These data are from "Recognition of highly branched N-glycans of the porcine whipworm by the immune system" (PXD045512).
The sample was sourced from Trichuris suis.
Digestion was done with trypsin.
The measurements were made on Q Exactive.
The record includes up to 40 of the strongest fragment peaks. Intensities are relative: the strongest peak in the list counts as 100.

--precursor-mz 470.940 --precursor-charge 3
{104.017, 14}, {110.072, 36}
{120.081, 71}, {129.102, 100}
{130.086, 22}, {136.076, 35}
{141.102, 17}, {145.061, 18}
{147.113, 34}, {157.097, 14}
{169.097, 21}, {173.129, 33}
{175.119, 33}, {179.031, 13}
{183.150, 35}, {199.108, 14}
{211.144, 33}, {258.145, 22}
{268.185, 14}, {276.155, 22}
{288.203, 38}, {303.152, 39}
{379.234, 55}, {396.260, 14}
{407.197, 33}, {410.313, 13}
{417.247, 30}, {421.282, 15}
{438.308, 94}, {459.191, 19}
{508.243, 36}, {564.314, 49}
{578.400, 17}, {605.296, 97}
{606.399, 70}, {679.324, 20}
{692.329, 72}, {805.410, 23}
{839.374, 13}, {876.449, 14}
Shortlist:
  KVPLPALSPTMEK - firm
Calculated mass: 1409.7952 Da | Matched intensity: 66% | Backbone bonds with an ion: 9 of 12 | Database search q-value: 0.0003 | Precursor neutral mass: 1409.798 Da | Residues whose order the peaks leave open: K1-L4
Interpreted peaks:
  129.102 y1-H2O
  130.086 y1-NH3
  141.102 int. PA-CO
  147.113 y1
  169.097 int. PA
  199.108 int. PT
  211.144 b2-NH3
  258.145 y2-H2O
  268.185 b5²⁺
  276.155 y2
  303.152 y5²⁺
  379.234 int. PLPA
  407.197 y3
  410.313 a4
  421.282 b4-NH3
  438.308 b4
  459.191 int. PTME
  508.243 y4
  578.400 a6
  605.296 y5
  606.399 b6
  692.329 y6
  805.410 y7
  876.449 y8